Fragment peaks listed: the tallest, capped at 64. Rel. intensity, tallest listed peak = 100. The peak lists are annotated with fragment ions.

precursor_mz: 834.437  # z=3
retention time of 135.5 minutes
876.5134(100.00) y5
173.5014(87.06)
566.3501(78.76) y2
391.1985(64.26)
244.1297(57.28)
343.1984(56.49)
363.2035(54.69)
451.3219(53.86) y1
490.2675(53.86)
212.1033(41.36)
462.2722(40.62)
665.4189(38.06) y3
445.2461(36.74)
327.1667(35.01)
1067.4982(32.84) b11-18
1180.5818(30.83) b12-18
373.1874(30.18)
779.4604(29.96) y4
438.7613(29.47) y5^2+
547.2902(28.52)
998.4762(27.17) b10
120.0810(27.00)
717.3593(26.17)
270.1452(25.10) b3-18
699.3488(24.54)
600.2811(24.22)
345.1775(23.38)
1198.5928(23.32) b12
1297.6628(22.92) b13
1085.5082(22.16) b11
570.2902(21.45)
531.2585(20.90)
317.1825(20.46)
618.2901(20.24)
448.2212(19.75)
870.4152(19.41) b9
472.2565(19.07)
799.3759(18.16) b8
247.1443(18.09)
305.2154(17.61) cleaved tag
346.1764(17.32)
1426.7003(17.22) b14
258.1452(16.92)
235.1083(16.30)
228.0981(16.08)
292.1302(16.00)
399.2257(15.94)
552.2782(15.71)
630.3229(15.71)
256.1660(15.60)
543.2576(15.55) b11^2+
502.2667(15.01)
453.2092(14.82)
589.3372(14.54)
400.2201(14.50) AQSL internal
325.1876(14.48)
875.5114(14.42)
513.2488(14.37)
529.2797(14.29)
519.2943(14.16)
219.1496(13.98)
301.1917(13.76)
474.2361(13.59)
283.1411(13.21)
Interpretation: SSLATMAHAQSLVEAQPNVDK[TMTpro] [99%]
PTMs: a TMTpro tag on K21
Calculated monoisotopic mass: 2500.2916 Da
Bonds covered: 12 of 20
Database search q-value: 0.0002

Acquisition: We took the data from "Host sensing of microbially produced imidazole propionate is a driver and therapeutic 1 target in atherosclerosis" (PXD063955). Material from Mus musculus was analysed. Enzyme: trypsin. Acquisition details: instrument Orbitrap Fusion, fragmentation HCD.